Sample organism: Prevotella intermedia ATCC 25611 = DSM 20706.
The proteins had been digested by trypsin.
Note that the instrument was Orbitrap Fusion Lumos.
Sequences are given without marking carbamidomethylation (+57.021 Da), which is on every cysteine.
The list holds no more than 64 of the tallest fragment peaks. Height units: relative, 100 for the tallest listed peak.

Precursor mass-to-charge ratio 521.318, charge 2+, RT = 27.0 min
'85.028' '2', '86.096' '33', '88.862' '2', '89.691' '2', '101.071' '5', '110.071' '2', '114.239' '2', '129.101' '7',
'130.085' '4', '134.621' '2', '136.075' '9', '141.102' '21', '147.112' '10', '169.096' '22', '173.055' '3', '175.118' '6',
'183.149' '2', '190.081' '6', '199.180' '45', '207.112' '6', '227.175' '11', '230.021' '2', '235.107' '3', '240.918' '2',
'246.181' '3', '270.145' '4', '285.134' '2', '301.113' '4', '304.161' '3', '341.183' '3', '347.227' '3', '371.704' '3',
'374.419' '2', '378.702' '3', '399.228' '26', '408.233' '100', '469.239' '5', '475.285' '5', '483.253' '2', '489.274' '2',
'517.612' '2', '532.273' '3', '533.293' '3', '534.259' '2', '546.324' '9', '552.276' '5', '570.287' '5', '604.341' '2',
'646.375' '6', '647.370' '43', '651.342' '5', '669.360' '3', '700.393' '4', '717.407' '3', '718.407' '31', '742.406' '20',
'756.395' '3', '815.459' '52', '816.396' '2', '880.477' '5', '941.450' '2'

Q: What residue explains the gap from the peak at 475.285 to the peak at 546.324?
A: The gap amounts to 71.039; the matching residue is alanine (A) at residue mass 71.037.

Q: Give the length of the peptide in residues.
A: 10 residues.

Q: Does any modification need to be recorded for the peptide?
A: None.

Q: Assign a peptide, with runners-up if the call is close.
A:
  LLPATAQTVK (0.99)

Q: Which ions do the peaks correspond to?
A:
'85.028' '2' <?>, '86.096' '33' <immonium L/I>, '88.862' '2' <?>, '89.691' '2' <?>, '101.071' '5' <immonium Q>, '110.071' '2' <?>, '114.239' '2' <?>, '129.101' '7' <y1-H2O>,
'130.085' '4' <y1-NH3>, '134.621' '2' <?>, '136.075' '9' <?>, '141.102' '21' <int(PA-CO)>, '147.112' '10' <y1>, '169.096' '22' <int(PA)>, '173.055' '3' <?>, '175.118' '6' <?>,
'183.149' '2' <?>, '190.081' '6' <?>, '199.180' '45' <a2>, '207.112' '6' <?>, '227.175' '11' <b2>, '230.021' '2' <?>, '235.107' '3' <?>, '240.918' '2' <?>,
'246.181' '3' <y2>, '270.145' '4' <int(PAT)>, '285.134' '2' <?>, '301.113' '4' <?>, '304.161' '3' <?>, '341.183' '3' <int(PATA)>, '347.227' '3' <y3>, '371.704' '3' <?>,
'374.419' '2' <?>, '378.702' '3' <?>, '399.228' '26' <y8-H2O++>, '408.233' '100' <y8++>, '469.239' '5' <int(PATAQ)>, '475.285' '5' <y4>, '483.253' '2' <?>, '489.274' '2' <?>,
'517.612' '2' <?>, '532.273' '3' <?>, '533.293' '3' <?>, '534.259' '2' <?>, '546.324' '9' <y5>, '552.276' '5' <?>, '570.287' '5' <int(PATAQT)>, '604.341' '2' <?>,
'646.375' '6' <?>, '647.370' '43' <y6>, '651.342' '5' <?>, '669.360' '3' <?>, '700.393' '4' <y7-H2O>, '717.407' '3' <?>, '718.407' '31' <y7>, '742.406' '20' <?>,
'756.395' '3' <?>, '815.459' '52' <y8>, '816.396' '2' <?>, '880.477' '5' <?>, '941.450' '2' <?>

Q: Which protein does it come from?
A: Alpha-2-macroglobulin (CLI71_08720, A0A2A6EEH8), residues 332 to 341; it is shared, with other genes numbering 12.